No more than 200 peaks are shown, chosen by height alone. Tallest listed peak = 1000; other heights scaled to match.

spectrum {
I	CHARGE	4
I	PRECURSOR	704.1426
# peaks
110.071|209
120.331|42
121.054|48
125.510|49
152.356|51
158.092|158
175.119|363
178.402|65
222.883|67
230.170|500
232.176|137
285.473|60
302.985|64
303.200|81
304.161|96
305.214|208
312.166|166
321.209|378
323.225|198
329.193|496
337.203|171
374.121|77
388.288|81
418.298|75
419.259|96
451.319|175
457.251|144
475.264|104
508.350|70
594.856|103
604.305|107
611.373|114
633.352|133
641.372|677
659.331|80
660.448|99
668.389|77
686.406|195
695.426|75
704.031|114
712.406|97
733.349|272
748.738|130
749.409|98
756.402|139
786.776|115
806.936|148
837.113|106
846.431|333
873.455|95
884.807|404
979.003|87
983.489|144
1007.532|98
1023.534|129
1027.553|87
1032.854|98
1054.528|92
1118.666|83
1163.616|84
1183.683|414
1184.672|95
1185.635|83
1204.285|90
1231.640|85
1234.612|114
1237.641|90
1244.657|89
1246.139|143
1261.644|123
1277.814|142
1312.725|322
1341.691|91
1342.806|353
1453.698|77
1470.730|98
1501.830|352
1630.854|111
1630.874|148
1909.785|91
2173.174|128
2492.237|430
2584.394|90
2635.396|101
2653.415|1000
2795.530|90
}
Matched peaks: 175.119: y1 +R, 329.193: y3 +PG, 457.251: y4 +Q, 641.372: y6 +AL, 756.402: y7 +D, 594.856: y8++ +K[TMTpro], 1501.830: y11 +PSE, 1630.874: y12 +E, 873.455: y13++ +D, 659.331: y15+++ +TE, 1183.683: b5, 1312.725: b6 +E, 2173.174: b11, 748.738: b12+++ +A, 158.092: y1-NH3, 312.166: y3-NH3, 806.936: y12-H2O++, 374.121: int(EDE), 305.214: tag ion
Sequence: [TMTpro]-K[TMTpro]TTEDEPSEK[TMTpro]DALQPGR [0.99]
Modified residues: a TMTpro tag on the N-terminus, a TMTpro tag on K1 and a TMTpro tag on K10 | Calculated monoisotopic mass: 2812.5388 Da | Intensity explained: 31% | Bond coverage: 11 of 16 | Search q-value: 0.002 | Organism: Mus musculus | Neutral mass: 2812.541 Da | Stretches of unproven order: K1-T2, T3-E4, P7-E9, P15-G16

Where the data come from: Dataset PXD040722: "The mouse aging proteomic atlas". The analysed material came from Mus musculus. Recorded for this sample: strain: C57BL/6J; genotype: wild type; mixed in run: ages 6, 15, 24 and 30 months. The sample was digested using trypsin. The instrument in this experiment was Orbitrap Fusion Lumos.